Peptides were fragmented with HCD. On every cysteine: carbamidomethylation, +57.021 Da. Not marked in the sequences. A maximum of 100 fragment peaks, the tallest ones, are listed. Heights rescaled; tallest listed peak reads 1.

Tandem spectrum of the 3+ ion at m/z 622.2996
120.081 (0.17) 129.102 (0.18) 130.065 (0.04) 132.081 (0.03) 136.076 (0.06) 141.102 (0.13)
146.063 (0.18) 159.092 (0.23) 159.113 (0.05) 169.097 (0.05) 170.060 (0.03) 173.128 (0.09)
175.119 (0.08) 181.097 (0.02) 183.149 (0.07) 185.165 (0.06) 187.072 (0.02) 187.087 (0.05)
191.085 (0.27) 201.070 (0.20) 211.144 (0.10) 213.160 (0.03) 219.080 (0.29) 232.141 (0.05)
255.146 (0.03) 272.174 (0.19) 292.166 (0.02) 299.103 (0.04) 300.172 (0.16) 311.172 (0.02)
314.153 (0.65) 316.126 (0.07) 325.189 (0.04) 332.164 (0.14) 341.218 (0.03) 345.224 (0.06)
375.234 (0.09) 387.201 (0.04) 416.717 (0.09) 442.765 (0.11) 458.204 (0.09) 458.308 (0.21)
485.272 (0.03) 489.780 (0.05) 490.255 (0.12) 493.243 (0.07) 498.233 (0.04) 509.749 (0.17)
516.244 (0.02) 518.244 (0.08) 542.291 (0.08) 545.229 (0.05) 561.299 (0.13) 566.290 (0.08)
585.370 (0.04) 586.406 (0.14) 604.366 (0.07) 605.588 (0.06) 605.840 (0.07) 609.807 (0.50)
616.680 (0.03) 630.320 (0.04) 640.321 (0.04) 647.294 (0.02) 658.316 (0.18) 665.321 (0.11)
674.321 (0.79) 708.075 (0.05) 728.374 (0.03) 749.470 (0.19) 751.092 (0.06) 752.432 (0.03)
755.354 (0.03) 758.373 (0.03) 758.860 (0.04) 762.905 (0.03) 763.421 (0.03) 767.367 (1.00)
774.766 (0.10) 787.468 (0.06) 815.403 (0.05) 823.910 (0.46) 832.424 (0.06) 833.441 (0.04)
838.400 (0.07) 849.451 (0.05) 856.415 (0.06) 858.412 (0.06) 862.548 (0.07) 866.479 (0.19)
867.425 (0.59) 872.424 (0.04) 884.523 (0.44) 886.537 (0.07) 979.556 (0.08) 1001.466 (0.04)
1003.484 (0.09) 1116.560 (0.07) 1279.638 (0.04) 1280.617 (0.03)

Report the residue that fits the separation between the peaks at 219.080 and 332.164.
It works out to 113.084, which fits leucine or isoleucine (L/I) (residue mass 113.084).

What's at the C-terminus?
The residue is arginine (R).

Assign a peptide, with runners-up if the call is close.
1. MSLWESLGESWMRPR: confident, 99%

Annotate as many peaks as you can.
159.092 Imm-W, 175.119 y1, 187.072 GE internal, 191.085 a2, 201.070 b2-H2O, 219.080 b2, 255.146 y2-NH3, 272.174 y2, 300.172 LW internal, 314.153 b3-H2O, 332.164 b3, 387.201 SLW internal, 416.717 y6++, 509.749 y8++, 516.244 SLWE internal, 518.244 b4, 542.291 y4-NH3, 566.290 y9++, 609.807 y10++, 665.321 y11-H2O++, 758.860 y12-NH3++, 767.367 y12++, 815.403 y6-NH3, 823.910 y13++, 832.424 y6, 858.412 y14-H2O++, 867.425 y14++, 1001.466 y8-NH3

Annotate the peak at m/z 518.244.
The m/z 518.244 peak is b4, meaning the first 4 residues (MSLW), charge 1+.

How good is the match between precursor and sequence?
The m/z calculates to 622.2993, so the error is +0.5 ppm.